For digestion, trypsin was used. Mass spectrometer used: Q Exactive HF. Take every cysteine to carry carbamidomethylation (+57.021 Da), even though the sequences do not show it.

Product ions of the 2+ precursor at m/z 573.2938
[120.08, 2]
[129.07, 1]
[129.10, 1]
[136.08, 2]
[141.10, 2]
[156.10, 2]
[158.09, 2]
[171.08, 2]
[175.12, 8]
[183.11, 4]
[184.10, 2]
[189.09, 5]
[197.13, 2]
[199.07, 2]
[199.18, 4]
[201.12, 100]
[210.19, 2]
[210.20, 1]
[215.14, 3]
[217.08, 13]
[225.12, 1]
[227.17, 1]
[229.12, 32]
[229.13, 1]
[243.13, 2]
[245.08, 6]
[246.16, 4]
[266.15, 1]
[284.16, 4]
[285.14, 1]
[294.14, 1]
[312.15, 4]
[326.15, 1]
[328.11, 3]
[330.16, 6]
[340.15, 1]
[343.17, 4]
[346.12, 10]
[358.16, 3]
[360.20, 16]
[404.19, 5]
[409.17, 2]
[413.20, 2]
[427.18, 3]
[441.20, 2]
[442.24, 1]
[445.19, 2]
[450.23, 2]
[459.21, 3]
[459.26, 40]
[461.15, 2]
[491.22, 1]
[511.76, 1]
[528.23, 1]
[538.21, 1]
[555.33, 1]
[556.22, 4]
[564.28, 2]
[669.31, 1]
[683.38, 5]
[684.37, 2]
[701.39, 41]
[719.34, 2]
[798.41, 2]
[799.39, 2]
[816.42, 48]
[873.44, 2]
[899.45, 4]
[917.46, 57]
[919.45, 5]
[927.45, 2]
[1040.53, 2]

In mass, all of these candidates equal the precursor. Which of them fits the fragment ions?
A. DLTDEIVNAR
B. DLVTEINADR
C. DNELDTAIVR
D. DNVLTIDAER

The answer is A.

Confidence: 99%
Fragment matches: [(175.12, "y1"), (246.16, "y2"), (360.20, "y3"), (459.26, "y4"), (701.39, "y6"), (816.42, "y7"), (917.46, "y8"), (229.12, "b2"), (330.16, "b3"), (445.19, "b4"), (158.09, "y1-NH3"), (229.13, "y2-NH3"), (343.17, "y3-NH3"), (442.24, "y4-NH3"), (555.33, "y5-NH3"), (683.38, "y6-H2O"), (798.41, "y7-H2O"), (799.39, "y7-NH3"), (899.45, "y8-H2O"), (450.23, "y8-H2O 2+"), (312.15, "b3-H2O"), (427.18, "b4-H2O"), (556.22, "b5-H2O"), (669.31, "b6-H2O"), (201.12, "a2"), (564.28, "precursor-H2O 2+"), (189.09, "int. TD-CO"), (197.13, "int. LT-H2O"), (199.07, "int. TD-H2O"), (215.14, "int. LT"), (217.08, "int. TD"), (225.12, "int. EI-H2O"), (243.13, "int. EI"), (245.08, "int. DE"), (328.11, "int. TDE-H2O"), (340.15, "int. DEI-H2O"), (346.12, "int. TDE"), (358.16, "int. DEI")]